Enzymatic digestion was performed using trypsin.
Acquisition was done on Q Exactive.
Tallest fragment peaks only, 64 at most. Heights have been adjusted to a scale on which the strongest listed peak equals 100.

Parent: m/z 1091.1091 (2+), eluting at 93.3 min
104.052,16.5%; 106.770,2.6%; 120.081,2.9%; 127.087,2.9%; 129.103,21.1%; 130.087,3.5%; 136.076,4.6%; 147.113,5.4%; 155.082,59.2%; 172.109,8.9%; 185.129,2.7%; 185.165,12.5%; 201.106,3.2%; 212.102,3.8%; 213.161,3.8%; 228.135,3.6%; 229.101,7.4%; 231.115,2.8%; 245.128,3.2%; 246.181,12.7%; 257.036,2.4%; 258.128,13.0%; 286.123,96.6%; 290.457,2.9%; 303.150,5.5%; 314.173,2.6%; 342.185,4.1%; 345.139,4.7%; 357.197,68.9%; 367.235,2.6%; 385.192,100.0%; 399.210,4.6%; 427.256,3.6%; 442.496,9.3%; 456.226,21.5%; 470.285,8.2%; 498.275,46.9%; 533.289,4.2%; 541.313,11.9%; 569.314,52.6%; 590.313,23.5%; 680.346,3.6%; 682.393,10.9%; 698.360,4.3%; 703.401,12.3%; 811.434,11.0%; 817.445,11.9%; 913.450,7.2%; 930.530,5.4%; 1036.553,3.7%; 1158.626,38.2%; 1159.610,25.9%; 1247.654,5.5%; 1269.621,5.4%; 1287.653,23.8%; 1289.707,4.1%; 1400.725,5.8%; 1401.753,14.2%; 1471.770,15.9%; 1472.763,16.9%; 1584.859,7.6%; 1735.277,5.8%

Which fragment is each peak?
147.113,y1 +K
246.181,y2 +V
533.289,y5 +TAD
590.313,y6 +G
703.401,y7 +L
817.445,y8 +N
930.530,y9 +I
1158.626,y11 +PM
1287.653,y12 +E
1400.725,y13 +I
1471.770,y14 +A
1584.859,y15 +I
213.161,b2 +LV
367.235,b4 +PG
498.275,b5 +M
129.103,y1-18
130.087,y1-17
185.165,a2
286.123,internal PGM
314.173,internal AIE
342.185,internal PMI
345.139,internal GTAD
385.192,internal VPGM
427.256,internal IAIE
456.226,internal PMIN
569.314,internal PMINL
104.052,immonium M
1472.763,y14 13C

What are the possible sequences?
#1 LVPGMVIAIEPMINLGTADVK | 0.99